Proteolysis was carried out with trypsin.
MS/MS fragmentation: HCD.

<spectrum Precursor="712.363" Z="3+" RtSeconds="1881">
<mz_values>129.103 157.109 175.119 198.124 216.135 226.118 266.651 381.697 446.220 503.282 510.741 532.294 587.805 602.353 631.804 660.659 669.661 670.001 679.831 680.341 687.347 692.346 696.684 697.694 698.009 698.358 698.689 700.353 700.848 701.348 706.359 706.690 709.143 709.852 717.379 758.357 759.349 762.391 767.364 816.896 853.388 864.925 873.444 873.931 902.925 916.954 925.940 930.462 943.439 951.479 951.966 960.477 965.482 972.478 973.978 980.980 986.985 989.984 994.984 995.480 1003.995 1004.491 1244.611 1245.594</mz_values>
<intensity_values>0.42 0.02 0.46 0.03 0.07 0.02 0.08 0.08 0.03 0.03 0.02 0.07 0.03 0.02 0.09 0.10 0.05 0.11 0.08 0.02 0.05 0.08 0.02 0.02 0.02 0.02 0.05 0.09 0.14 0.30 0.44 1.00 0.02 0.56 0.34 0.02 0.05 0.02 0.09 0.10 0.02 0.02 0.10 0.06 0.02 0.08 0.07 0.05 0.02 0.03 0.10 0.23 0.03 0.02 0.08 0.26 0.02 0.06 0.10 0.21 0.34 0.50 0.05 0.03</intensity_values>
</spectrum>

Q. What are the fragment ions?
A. 706.690 (precursor-NH3^3), 709.852 (y12^2), 1004.491 (y18^2 M+1), 175.119 (y1), 706.359 (precursor-H2O^3), 717.379 (b7), 1003.995 (y18^2), 701.348 (y12-NH3^2), 980.980 (b18^2), 960.477 (y17^2), 995.480 (y18-NH3^2), 700.848 (y12-H2O^2), 670.001 (y18^3 M+1), 816.896 (y14^2), 994.984 (y18-H2O^2), 951.966 (y17-NH3^2), 873.444 (y15^2), 767.364 (y13^2), 700.353 (b7-NH3), 381.697 (y7^2), 916.954 (y16^2), 266.651 (y5^2), 532.294 (y5), 216.135 (b2), 669.661 (y18^3), 687.347 (b12^2), 951.479 (y17-H2O^2), 198.124 (b2-H2O), 446.220 (y8^2), 503.282 (b5), 758.357 (y13-H2O^2), 157.109 (y1-H2O), 510.741 (y9^2), 602.353 (b6), 972.478 (b18-NH3^2), 864.925 (y15-NH3^2), 902.925 (b17^2), 762.391 (y7)

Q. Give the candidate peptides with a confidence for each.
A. KSSSLVDIREEETEGGSRR
How sure: confident